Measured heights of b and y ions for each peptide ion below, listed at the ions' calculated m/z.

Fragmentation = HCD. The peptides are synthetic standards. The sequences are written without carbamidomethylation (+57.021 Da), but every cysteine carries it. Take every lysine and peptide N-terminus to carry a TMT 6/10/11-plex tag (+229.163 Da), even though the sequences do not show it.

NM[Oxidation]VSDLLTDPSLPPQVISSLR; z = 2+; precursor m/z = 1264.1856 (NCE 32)
{175.119, 8} y1
{288.203, 2} y2
{344.213, 13} b1
{375.235, 2} y3
{462.267, 5} y4
{491.249, 7} b2
{575.351, 4} y5
{590.317, 6} b3
{674.420, 2} y6
{677.349, 2} b4
{792.376, 16} b5
{899.531, 6} y8
{905.460, 8} b6
{996.584, 43} y9
{1018.544, 7} b7
{1109.668, 4} y10
{1119.592, 3} b8
{1196.700, 2} y11
{1234.619, 21} b9
{1293.753, 100} y12
{1408.779, 5} y13
{1418.703, 1} b11
{1509.827, 5} y14
{1531.787, 2} b12
{1622.911, 3} y15
{1735.995, 3} y16

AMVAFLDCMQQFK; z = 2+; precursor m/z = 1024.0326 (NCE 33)
{301.207, 68} b1
{376.276, 74} y1
{432.248, 100} b2
{523.344, 55} y2
{531.316, 95} b3
{602.353, 90} b4
{651.403, 43} y3
{749.422, 59} b5
{779.461, 25} y4
{862.506, 32} b6
{910.502, 14} y5
{977.533, 54} b7
{1070.532, 47} y6
{1137.563, 14} b8
{1185.559, 28} y7
{1268.604, 9} b9
{1298.643, 22} y8
{1396.662, 7} b10
{1445.712, 21} y9
{1516.749, 24} y10
{1524.721, 7} b11
{1615.817, 9} y11
{1671.789, 4} b12
{1746.858, 6} y12

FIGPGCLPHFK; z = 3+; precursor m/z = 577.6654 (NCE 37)
{330.705, 46} y3++
{376.276, 43} y1
{377.239, 21} b1
{379.232, 30} y4++
{435.774, 1} y5++
{490.323, 28} b2
{523.344, 100} y2
{547.344, 52} b3
{592.826, 4} y8++
{604.826, 3} b9++
{621.337, 5} y9++
{644.397, 1} b4
{660.403, 36} y3
{677.879, 2} y10++
{701.418, 34} b5
{757.456, 64} y4
{861.449, 48} b6
{870.540, 2} y5
{974.533, 17} b7

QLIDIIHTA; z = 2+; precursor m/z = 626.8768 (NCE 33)
{191.103, 9} y2
{328.162, 59} y3
{358.229, 10} b1
{441.246, 5} y4
{471.313, 11} b2
{531.829, 60} b7++
{554.330, 5} y5
{582.353, 42} b8++
{584.397, 11} b3
{699.424, 79} b4
{812.508, 83} b5
{895.525, 1} y8
{925.592, 100} b6
{1062.651, 1} b7

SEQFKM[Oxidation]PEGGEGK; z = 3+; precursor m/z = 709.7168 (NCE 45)
{317.202, 40} b1
{376.276, 39} y1
{433.297, 76} y2
{446.245, 82} b2
{539.818, 37} b5++
{562.340, 13} y3
{574.303, 100} b3
{619.361, 18} y4
{676.383, 73} y5
{721.372, 39} b4
{805.425, 15} y6
{902.478, 80} y7

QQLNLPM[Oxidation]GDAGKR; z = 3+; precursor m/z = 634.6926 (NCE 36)
{175.119, 14} y1
{266.692, 1} y2++
{295.203, 1} y3++
{330.721, 100} y4++
{358.229, 20} b1
{388.235, 3} y5++
{416.746, 7} y6++
{486.287, 24} b2
{538.790, 6} y8++
{595.332, 2} y9++
{599.371, 18} b3
{652.353, 2} y10++
{660.435, 10} y4
{708.895, 2} y11++
{713.414, 49} b4
{772.924, 2} y12++
{775.462, 1} y5
{826.498, 32} b5
{832.484, 14} y6
{864.479, 3} b12++
{1076.572, 4} y8
{1242.635, 4} b9

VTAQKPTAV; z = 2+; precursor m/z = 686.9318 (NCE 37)
{189.123, 2} y2
{290.171, 2} y3
{329.239, 56} b1
{387.224, 14} y4
{430.286, 22} b2
{493.824, 100} b5++
{501.323, 18} b3
{542.350, 6} b6++
{592.874, 46} b7++
{628.392, 48} b8++
{629.382, 30} b4
{744.482, 21} y5
{872.540, 8} y6
{943.577, 13} y7
{986.640, 6} b5
{1044.625, 35} y8